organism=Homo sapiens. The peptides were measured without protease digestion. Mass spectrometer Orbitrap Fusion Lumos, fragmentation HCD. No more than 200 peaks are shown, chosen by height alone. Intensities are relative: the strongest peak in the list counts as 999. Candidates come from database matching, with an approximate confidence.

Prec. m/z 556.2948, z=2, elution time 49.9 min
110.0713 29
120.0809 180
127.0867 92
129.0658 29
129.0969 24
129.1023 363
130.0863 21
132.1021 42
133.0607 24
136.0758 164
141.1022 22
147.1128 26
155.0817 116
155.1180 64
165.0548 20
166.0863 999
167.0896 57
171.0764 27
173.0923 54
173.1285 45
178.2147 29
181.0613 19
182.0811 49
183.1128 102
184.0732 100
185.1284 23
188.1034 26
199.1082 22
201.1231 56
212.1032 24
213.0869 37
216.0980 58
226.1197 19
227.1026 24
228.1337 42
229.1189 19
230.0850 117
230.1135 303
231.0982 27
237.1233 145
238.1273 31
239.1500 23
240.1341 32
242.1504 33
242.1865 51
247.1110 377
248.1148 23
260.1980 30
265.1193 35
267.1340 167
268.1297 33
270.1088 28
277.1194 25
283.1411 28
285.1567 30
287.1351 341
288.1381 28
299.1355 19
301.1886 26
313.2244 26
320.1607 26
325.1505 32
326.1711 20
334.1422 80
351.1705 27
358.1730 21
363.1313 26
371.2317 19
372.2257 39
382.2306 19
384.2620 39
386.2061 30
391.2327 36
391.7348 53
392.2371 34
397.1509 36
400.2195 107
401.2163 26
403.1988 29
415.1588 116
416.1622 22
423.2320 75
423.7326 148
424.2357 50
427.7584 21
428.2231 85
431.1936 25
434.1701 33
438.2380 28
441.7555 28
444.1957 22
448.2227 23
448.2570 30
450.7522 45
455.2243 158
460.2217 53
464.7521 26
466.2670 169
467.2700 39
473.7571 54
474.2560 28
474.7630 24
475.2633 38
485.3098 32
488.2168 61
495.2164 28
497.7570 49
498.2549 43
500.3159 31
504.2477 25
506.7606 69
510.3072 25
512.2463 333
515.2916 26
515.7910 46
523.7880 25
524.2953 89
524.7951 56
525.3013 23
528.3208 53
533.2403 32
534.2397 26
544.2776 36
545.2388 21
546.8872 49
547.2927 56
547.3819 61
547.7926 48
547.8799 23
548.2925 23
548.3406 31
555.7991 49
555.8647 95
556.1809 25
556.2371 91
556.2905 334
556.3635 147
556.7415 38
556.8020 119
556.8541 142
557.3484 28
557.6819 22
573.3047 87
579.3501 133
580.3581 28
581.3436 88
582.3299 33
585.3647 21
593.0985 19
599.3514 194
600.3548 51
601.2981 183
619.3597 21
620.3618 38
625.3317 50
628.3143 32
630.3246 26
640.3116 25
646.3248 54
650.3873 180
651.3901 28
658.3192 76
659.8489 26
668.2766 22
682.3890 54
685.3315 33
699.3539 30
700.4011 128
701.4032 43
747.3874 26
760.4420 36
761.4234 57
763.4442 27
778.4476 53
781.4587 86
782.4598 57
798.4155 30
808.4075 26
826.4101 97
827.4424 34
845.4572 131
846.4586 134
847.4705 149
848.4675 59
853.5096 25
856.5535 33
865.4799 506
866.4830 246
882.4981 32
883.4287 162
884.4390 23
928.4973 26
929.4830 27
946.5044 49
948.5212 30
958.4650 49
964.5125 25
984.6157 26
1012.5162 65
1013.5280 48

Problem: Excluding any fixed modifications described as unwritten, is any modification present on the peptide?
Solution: Yes. To be listed: oxidation on M2.

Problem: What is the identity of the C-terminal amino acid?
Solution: The residue is phenylalanine (F).

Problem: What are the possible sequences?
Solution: VM[+15.9949]SQALKATF
Confidence: firm
Other contenders: none

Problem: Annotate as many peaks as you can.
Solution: 166.0863 = y1+, 865.4799 = y8+, 247.1110 = b2+, 287.1351 = int SQA, 866.4830 = y8+ isotope, 120.0809 = immonium F, 650.3873 = y6+, 466.2670 = y4+, 267.1340 = y2+, 847.4705 = y8-H2O+, 846.4586 = b8+ isotope, 579.3501 = y5+, 845.4572 = b8+, 400.2195 = int SQAL, 183.1128 = b2-CH4SO+, 524.2953 = prec-CH4SO++, 781.4587 = b8-CH4SO+, 334.1422 = b3+, 423.2320 = b8++, 506.7606 = y9++, 1012.5162 = y9+, 848.4675 = y8-H2O+ isotope, 761.4234 = y7-NH3+, 167.0896 = y1+ isotope, 782.4598 = b8-CH4SO+ isotope, 547.2927 = prec-H2O++, 524.7951 = prec-CH4SO++ isotope, 646.3248 = b6+, 473.7571 = b9++, 778.4476 = y7+, 497.7570 = y9-H2O++, 946.5044 = b9+, 547.7926 = prec-H2O++ isotope, 1013.5280 = y9+ isotope, 498.2549 = y9-H2O++ isotope, 467.2700 = y4+ isotope, 384.2620 = int ALKA, 760.4420 = y7-H2O+, 827.4424 = b8-H2O+, 582.3299 = b6-CH4SO+, 434.1701 = int M[+15.9949]SQA, 628.3143 = b6-H2O+, 533.2403 = b5+, 448.2570 = y4-H2O+, 948.5212 = y9-CH4SO+, 651.3901 = y6+ isotope, 580.3581 = y5+ isotope, 288.1381 = int SQA isotope, 474.2560 = b9++ isotope, 929.4830 = b9-NH3+, 320.1607 = y3-H2O+, 301.1886 = int KAT, 363.1313 = int M[+15.9949]SQ, 464.7521 = b9-H2O++, 313.2244 = int ALK, 928.4973 = b9-H2O+, 474.7630 = y9-CH4SO++, 248.1148 = b2+ isotope, 548.2925 = prec-H2O++ 2nd isotope, 525.3013 = prec-CH4SO++ 2nd isotope, 444.1957 = b4-H2O+

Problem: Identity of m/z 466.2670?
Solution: Peak at m/z 466.2670, assigned y4+: the last 4 residues (KATF), charge 1+.

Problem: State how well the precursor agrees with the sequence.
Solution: m/z calculated: 556.2944. Resulting error: +0.6 ppm.